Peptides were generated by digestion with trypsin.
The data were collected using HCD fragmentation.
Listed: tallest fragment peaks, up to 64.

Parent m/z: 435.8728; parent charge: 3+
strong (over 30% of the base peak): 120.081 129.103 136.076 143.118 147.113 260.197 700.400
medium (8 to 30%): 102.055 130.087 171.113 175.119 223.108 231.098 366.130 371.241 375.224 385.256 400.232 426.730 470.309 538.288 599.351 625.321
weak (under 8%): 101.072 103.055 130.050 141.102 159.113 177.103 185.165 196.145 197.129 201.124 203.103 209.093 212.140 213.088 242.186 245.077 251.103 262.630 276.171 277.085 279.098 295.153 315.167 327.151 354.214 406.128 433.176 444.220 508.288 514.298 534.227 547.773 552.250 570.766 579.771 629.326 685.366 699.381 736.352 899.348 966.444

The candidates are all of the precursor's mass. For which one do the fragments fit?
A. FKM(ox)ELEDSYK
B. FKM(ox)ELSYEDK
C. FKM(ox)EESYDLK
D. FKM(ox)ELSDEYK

It is C, FKM(ox)EESYDLK. Looking at matched b and y ions, we get 4 for A, 4 for B, 8 for C and 4 for D.

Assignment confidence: firm
Peak identities: y1 (147.113), y2 (260.197), y3 (375.224), y4 (538.288), y5 (625.321), y9^2 (579.771), b2 (276.171), b4 (552.250), y1-H2O (129.103), y1-NH3 (130.087), y2-H2O (242.186), y6-H2O (736.352), y8-CH4SO (966.444), y9-CH4SO^2 (547.773), y9-H2O^2 (570.766), b3-H2O^2 (203.103), internal SY-CO (223.108), internal SY (251.103), internal M(ox)E (277.085), internal YD (279.098), internal SYD (366.130), internal M(ox)EE (406.128), internal KM(ox)EE (534.227), E immonium (102.055), F immonium (120.081), Y immonium (136.076)